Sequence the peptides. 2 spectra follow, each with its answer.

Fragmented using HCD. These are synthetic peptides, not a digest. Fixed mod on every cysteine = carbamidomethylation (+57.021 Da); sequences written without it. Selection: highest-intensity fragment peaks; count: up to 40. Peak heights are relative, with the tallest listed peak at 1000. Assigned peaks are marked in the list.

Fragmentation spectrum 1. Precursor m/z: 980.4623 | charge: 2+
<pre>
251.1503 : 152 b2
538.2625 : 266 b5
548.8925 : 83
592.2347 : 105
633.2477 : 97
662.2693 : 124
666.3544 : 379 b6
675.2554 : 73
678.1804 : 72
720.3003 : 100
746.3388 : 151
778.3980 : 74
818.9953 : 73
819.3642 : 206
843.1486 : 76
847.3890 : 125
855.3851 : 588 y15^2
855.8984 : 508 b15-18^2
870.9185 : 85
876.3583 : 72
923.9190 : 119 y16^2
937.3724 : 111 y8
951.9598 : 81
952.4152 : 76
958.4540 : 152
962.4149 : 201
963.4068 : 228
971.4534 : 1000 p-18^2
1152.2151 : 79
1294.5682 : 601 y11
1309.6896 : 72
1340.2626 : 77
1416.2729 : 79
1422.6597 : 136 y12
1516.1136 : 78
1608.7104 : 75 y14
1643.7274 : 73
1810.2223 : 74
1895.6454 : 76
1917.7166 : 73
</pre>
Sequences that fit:
1. IHTGEKPFLCEAQGCGR [90%]
Theoretical neutral mass: 1958.9091 Da | Bonds covered: 6 of 16

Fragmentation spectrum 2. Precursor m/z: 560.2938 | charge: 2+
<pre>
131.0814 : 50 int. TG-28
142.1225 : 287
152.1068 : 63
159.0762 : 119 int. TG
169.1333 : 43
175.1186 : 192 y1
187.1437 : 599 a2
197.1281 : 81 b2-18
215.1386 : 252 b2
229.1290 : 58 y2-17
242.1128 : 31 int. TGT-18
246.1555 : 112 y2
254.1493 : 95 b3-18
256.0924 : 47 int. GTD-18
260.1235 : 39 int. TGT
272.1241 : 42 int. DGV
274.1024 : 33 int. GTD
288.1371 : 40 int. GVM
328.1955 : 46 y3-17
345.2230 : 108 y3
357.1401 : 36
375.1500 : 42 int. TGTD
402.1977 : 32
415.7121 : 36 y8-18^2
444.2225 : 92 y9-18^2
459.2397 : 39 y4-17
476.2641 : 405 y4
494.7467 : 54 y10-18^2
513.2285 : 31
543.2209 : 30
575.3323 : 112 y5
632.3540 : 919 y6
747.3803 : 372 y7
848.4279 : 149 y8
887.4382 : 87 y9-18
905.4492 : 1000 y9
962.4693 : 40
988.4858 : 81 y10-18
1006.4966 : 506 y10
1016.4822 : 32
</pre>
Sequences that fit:
1. ITGTDGVMVAR [99%]
Theoretical neutral mass: 1118.5754 Da | Bonds covered: 10 of 10